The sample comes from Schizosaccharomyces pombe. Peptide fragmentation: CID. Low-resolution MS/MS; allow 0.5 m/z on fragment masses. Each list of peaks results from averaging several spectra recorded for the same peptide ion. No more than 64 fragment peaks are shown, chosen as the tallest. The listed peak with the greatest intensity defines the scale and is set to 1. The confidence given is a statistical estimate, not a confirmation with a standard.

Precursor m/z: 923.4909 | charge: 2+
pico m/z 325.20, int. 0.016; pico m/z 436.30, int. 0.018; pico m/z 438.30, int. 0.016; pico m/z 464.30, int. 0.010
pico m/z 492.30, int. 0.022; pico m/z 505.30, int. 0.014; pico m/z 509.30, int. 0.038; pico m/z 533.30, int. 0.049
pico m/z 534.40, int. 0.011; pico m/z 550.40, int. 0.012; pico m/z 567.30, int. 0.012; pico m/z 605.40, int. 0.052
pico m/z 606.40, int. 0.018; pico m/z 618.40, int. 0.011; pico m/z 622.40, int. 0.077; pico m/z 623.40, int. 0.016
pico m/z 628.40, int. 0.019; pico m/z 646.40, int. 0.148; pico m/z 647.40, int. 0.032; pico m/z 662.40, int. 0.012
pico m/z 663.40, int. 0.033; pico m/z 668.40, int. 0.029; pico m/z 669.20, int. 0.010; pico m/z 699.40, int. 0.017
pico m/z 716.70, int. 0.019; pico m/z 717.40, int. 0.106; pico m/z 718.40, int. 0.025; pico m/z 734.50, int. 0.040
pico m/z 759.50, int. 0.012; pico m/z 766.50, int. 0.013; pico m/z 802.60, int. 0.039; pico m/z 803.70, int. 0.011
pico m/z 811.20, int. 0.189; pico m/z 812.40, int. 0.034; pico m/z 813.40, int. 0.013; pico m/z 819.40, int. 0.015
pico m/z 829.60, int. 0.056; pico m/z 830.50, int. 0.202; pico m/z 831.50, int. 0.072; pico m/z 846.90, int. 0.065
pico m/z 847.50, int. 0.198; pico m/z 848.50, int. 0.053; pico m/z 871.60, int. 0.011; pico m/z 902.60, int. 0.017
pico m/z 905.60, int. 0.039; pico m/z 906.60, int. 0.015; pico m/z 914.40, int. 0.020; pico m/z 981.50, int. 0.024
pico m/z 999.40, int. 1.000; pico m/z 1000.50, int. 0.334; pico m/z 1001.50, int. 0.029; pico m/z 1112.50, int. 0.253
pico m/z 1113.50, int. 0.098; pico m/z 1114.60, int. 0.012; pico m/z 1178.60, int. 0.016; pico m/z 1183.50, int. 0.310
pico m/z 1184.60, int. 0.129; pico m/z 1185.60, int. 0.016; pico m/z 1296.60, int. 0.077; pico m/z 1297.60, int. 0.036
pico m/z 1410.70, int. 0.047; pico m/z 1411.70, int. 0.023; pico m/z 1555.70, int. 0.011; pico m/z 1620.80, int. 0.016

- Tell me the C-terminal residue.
  K = lysine.

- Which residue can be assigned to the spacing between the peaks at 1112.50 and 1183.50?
  Delta = 71.00; match: alanine (A) (residue mass 71.04).

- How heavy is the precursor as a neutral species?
  First m/z − 1.00728, then × 2: 1844.967 Da.

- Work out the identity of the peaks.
  999.40 y9, 1000.50 y9 iso1, 1183.50 y11, 1112.50 y10, 830.50 b9-NH3, 847.50 b9, 811.20 y15²⁺, 646.40 b7-NH3, 1184.60 y11 iso1, 717.40 b8-NH3, 1113.50 y10 iso1, 1296.60 y12, 831.50 b9-NH3 iso1, 846.90 y16²⁺, 829.60 b9-H2O, 848.50 b9 iso1, 533.30 b6-NH3, 1410.70 y13, 734.50 b8, 1297.60 y12 iso1, 663.40 b7, 647.40 b7-NH3 iso1, 668.40 y6, 718.40 b8-NH3 iso1, 981.50 y9-H2O, 1411.70 y13 iso1, 1178.60 b12, 534.40 b6-NH3 iso1

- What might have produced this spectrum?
  GPAPLNLAIPAYTFEGSK (99%)

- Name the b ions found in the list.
  b7, b8, b9 and b12.

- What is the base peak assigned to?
  m/z 999.40 represents y9, namely the last 9 residues (PAYTFEGSK), charge 1+.

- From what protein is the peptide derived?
  Cytochrome b-c1 complex subunit Rieske, mitochondrial (rip1, Q09154), residues 207 to 224.

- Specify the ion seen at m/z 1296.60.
  The ion y12 gives the peak at m/z 1296.60; it corresponds to the last 12 residues (LAIPAYTFEGSK), charge 1+.